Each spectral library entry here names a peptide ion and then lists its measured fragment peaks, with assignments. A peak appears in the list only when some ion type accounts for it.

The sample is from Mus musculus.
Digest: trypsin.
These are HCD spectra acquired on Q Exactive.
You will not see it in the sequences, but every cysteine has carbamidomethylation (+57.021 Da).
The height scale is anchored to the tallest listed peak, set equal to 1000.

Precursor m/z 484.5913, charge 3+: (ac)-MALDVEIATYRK
  {102.055, 439} (imm E)
  {129.102, 926} (y(1)-H2O+)
  {130.086, 503} (y(1)-NH3+)
  {136.075, 766} (imm Y)
  {147.113, 331} (y(1)+)
  {174.058, 130} (b(1)+)
  {217.100, 281} (a(2)+)
  {245.095, 528} (b(2)+)
  {284.166, 160} (y(4)++)
  {319.682, 125} (y(5)++)
  {330.184, 397} (a(3)+)
  {358.180, 350} (b(3)+)
  {376.226, 129} (y(6)++)
  {466.278, 221} (y(3)+)
  {473.206, 956} (b(4)+)
  {567.324, 835} (y(4)+)
  {572.276, 214} (b(5)+)
  {621.338, 185} (y(5)-NH3+)
  {638.363, 1000} (y(5)+)
  {701.318, 127} (b(6)+)
  {751.448, 339} (y(6)+)
  {880.484, 145} (y(7)+)
P(correct): 90%